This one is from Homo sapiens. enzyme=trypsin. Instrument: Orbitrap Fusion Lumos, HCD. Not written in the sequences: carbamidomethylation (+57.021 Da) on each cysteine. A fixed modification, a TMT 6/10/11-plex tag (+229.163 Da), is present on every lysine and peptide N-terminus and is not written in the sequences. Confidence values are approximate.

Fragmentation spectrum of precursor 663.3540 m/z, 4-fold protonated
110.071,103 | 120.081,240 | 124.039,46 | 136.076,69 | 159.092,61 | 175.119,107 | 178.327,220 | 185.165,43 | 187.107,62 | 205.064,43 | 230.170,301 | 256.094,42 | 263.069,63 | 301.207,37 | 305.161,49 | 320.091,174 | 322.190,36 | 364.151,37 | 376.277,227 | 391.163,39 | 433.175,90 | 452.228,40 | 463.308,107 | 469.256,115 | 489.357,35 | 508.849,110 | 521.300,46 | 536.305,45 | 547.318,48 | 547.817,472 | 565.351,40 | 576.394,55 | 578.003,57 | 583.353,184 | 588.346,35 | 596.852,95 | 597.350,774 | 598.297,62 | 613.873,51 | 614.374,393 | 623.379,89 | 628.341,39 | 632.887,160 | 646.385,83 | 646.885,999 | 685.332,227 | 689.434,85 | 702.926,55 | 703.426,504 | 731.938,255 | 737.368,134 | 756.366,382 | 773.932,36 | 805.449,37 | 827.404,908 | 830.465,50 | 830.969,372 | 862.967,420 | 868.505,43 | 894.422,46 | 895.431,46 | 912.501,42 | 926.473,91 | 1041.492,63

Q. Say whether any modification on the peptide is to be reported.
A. Yes. On the peptide: oxidation on M11.

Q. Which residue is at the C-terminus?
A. Arginine, written R.

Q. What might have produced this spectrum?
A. AGYTDKVVIGM[Oxidation]DVAASEFFR (prob. 0.99)

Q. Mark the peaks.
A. 120.081 imm F, 136.076 imm Y, 175.119 y1, 205.064 GM[Oxidation] internal, 230.170 cleaved tag, 263.069 M[Oxidation]D internal, 301.207 b1, 305.161 y2-NH3, 320.091 GM[Oxidation]D internal, 322.190 y2, 364.151 SEF internal, 433.175 IGM[Oxidation]D internal, 452.228 y3-NH3, 469.256 y3, 547.817 b6²⁺, 588.346 b7-H2O²⁺, 597.350 b7²⁺, 598.297 y4, 646.885 b8²⁺, 685.332 y5, 703.426 b9²⁺, 731.938 b10²⁺, 737.368 b5, 756.366 y6, 805.449 b11²⁺, 827.404 y7, 862.967 b12²⁺, 912.501 b13²⁺, 926.473 y8, 1041.492 y9